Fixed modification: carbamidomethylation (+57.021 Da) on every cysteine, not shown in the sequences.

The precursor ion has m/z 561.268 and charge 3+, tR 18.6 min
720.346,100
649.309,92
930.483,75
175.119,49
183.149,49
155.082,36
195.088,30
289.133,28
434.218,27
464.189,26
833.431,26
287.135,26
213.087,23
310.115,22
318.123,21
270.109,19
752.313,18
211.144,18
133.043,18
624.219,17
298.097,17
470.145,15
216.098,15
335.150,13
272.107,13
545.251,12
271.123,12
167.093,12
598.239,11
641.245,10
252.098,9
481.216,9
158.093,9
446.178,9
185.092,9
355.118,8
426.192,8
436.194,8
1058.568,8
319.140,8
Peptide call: GPDGHCKPLASQVCR, 99%
Modifications: only the fixed ones
Monoisotopic mass: 1680.7824 Da
Share of listed intensity explained: 93%
Bond coverage: 11 of 14
Protein's organism: Equus caballus
Fragment assignments: 720.35 (y6), 649.31 (y5), 930.48 (y8), 175.12 (y1), 183.15 (int. PL-CO), 155.08 (b2), 195.09 (int. GH), 289.13 (int. CK), 434.22 (y3), 464.19 (b5), 833.43 (y7), 287.14 (int. ASQ), 213.09 (int. PD), 310.12 (int. DGH), 318.12 (y2-NH3), 270.11 (b3), 752.31 (b7), 211.14 (int. PL), 133.04 (imm C(cam)), 624.22 (b6), 298.10 (int. HC), 470.15 (int. DGHC), 216.10 (int. SQ), 335.15 (y2), 545.25 (y4-NH3), 167.09 (int. GH-CO), 252.10 (b3-H2O), 158.09 (y1-NH3), 446.18 (b5-H2O), 185.09 (int. PD-CO), 355.12 (int. GHC), 426.19 (int. HCK), 436.19 (a5), 1058.57 (y9)

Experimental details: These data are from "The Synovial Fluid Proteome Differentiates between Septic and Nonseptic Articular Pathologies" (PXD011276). The analysed material came from Equus caballus. Sample conditions: material: synovial fluid; health: healthy; collection: post mortem, abattoir; extract: ProteoMiner low-abundance protein enrichment, on-bead tryptic digest. Proteins were digested with trypsin. Acquisition instrument: Q Exactive.